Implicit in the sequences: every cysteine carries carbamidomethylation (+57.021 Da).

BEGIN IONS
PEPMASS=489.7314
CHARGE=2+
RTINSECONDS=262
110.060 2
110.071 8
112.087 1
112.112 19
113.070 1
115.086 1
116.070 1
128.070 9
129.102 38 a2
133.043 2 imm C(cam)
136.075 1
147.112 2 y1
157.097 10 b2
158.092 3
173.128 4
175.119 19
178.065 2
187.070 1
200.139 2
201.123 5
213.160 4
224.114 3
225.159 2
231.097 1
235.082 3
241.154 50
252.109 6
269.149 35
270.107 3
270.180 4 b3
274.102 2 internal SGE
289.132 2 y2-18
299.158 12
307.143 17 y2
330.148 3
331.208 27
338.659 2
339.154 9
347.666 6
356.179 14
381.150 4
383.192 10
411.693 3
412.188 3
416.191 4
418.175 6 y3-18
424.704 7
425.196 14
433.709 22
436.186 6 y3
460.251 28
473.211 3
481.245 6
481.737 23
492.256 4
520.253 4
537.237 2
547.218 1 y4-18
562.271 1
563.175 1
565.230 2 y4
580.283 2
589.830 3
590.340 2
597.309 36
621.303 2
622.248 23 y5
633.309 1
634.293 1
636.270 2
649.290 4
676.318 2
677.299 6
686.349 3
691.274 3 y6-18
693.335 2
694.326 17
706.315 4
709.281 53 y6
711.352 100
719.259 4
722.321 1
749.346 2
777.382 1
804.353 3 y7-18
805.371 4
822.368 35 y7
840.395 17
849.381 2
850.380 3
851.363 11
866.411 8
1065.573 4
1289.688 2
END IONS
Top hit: GVLSGEECK
ID confidence: 99%
Lower-ranked matches: none
Modifications: only the fixed ones; Formula: C39H67N11O16S; Precursor mass error: -0.6 ppm; Bond coverage: 7 of 8; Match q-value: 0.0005; Observed mass: 977.448 Da

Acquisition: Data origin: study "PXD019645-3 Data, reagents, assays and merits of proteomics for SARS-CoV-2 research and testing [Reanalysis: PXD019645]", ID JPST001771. Conditions of this sample: material: cells. The protease used was trypsin. Tandem mass spectra were obtained on Orbitrap Fusion Lumos.